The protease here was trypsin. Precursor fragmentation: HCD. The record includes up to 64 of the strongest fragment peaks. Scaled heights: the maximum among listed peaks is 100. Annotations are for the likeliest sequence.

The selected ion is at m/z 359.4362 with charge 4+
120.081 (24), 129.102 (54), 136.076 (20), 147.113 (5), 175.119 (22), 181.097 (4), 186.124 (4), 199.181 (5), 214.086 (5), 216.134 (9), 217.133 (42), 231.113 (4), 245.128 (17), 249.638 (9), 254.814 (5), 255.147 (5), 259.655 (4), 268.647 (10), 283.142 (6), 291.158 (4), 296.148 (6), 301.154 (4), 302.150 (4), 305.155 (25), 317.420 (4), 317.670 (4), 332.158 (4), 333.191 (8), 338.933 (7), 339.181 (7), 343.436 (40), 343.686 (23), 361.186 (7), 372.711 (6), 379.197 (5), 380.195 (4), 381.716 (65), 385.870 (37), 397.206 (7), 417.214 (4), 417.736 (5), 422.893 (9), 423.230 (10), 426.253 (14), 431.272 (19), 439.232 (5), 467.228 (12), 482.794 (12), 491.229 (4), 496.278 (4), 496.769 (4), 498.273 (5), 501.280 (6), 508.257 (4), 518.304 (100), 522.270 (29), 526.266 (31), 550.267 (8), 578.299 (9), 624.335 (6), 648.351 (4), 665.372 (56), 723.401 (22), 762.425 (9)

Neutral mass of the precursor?
The value is 1433.716 Da, the product of (m/z − 1.00728) and 4.

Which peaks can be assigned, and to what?
* 175.119 = y1 +R
* 431.272 = y4 +AGK
* 518.304 = y5 +S
* 259.655 = y5++
* 665.372 = y6 +F
* 333.191 = y6++
* 762.425 = y7 +P
* 381.716 = y7++
* 254.814 = y7+++
* 216.134 = b2 +SK
* 379.197 = b3 +Y
* 526.266 = b4 +F
* 501.280 = y5-NH3
* 648.351 = y6-NH3
* 372.711 = y7-H2O++
* 361.186 = b3-H2O
* 181.097 = b3-H2O++
* 508.257 = b4-H2O
* 498.273 = a4
* 343.436 = p-CH4SO++++
* 186.124 = GK internal
* 217.133 = PF-CO internal
* 245.128 = PF internal
* 332.158 = PFS internal
* 439.232 = KYF internal
* 120.081 = F immonium
* 136.076 = Y immonium
* 343.686 = p-CH4SO++++ iso1

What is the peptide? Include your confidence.
SKYFM[+15.9949]PFSAGKR
Probability correct: 99%
Other candidates: none close

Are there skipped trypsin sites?
The peptide has 2, after K2 and K11.

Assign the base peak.
That peak, m/z 518.304, is y5: the last 5 residues (SAGKR), charge 1+.

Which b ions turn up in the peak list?
b2, b3 and b4.

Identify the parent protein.
Cytochrome P450 2C9 (CYP2C9, P11712), residues 422 to 433.